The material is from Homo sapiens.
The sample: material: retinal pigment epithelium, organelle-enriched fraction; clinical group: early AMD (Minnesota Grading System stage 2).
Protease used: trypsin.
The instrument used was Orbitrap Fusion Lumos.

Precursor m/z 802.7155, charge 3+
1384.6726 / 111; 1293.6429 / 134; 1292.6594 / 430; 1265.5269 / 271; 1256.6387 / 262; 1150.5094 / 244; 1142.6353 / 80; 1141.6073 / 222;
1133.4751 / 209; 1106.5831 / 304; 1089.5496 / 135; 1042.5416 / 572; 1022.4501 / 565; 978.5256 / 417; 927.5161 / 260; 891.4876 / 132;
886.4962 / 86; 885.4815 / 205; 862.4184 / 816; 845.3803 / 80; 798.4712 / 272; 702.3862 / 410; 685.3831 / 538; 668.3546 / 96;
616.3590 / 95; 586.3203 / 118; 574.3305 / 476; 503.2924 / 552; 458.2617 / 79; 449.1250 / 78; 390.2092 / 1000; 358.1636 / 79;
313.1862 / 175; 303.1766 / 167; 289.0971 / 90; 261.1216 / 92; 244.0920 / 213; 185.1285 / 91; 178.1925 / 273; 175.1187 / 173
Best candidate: KTLDQVLEDVDQC[Carbamidomethyl]C[Carbamidomethyl]QALSQR
How sure: almost certain, 99%
PTMs: carbamidomethylation on C13 and carbamidomethylation on C14
Elemental formula: C97H164N30O37S2
Precursor mass error: -2.8 ppm
Share of listed intensity explained: 73%
Source protein: Metaxin-2 (MTX2, O75431)
Species: Homo sapiens
Measured neutral mass: 2405.125 Da
Ions assigned:
1384.6726 / 111 "none"; 1293.6429 / 134 "none"; 1292.6594 / 430 "none"; 1265.5269 / 271 "y10"; 1256.6387 / 262 "b11"; 1150.5094 / 244 "y9"; 1142.6353 / 80 "none"; 1141.6073 / 222 "b10";
1133.4751 / 209 "y9-NH3"; 1106.5831 / 304 "none"; 1089.5496 / 135 "none"; 1042.5416 / 572 "b9"; 1022.4501 / 565 "y8"; 978.5256 / 417 "none"; 927.5161 / 260 "b8"; 891.4876 / 132 "none";
886.4962 / 86 "none"; 885.4815 / 205 "none"; 862.4184 / 816 "y7"; 845.3803 / 80 "none"; 798.4712 / 272 "b7"; 702.3862 / 410 "y6"; 685.3831 / 538 "b6"; 668.3546 / 96 "b6-NH3";
616.3590 / 95 "none"; 586.3203 / 118 "b5"; 574.3305 / 476 "y5"; 503.2924 / 552 "y4"; 458.2617 / 79 "b4"; 449.1250 / 78 "int QC[Carbamidomethyl]C[Carbamidomethyl]"; 390.2092 / 1000 "y3"; 358.1636 / 79 "int LED";
313.1862 / 175 "none"; 303.1766 / 167 "y2"; 289.0971 / 90 "int QC[Carbamidomethyl]"; 261.1216 / 92 "none"; 244.0920 / 213 "int DQ"; 185.1285 / 91 "none"; 178.1925 / 273 "none"; 175.1187 / 173 "y1"
Further peaks fit a co-eluting peptide: IAQWQSFQLEGGLK (2+), giving 185.1285 b2 | 313.1862 b3 | 891.4876 y8 | 978.5256 y9 | 1106.5831 y10 | 1292.6594 y11